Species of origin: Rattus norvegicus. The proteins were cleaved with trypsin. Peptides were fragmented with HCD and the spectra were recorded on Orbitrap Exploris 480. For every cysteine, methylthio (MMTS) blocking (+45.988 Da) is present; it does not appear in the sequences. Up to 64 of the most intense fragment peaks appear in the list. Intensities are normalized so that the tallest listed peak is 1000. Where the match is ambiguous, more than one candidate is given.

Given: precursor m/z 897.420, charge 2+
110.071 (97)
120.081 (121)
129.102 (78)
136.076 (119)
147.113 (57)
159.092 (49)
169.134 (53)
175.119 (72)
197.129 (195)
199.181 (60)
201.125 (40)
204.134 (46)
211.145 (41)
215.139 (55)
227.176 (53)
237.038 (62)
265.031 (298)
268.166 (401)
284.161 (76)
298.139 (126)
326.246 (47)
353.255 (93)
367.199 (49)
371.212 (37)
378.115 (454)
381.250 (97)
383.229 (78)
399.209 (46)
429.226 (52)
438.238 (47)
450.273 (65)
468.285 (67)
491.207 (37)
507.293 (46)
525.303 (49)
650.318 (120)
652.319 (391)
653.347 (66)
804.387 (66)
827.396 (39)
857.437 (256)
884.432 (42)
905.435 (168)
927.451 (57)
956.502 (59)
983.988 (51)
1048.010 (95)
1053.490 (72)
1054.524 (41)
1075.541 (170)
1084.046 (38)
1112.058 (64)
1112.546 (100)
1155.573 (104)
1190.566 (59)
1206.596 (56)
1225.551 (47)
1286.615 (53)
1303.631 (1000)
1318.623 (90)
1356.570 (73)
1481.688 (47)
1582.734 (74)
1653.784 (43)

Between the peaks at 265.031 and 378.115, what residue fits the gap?
The step is 113.084; leucine or isoleucine (L/I) has residue mass 113.084 and matches it.

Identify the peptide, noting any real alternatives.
{"DCLIPMGITSENVAER": "99%"}

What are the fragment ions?
1303.631 y12
378.115 b3
652.319 y12 2+
265.031 b2
197.129 int. IT-H2O
1075.541 y10
905.435 y8
175.119 y1
804.387 y7
237.038 a2
199.181 int. LI-CO
215.139 int. IT
227.176 int. LI
1286.615 y12-NH3
399.209 int. IPMG
211.145 int. IP

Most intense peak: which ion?
The signal at m/z 1303.631 is annotated y12: the last 12 residues (PMGITSENVAER), charge 1+.

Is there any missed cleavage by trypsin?
Zero missed sites.

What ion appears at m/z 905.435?
m/z 905.435 is due to y8, that is, the last 8 residues (TSENVAER), charge 1+.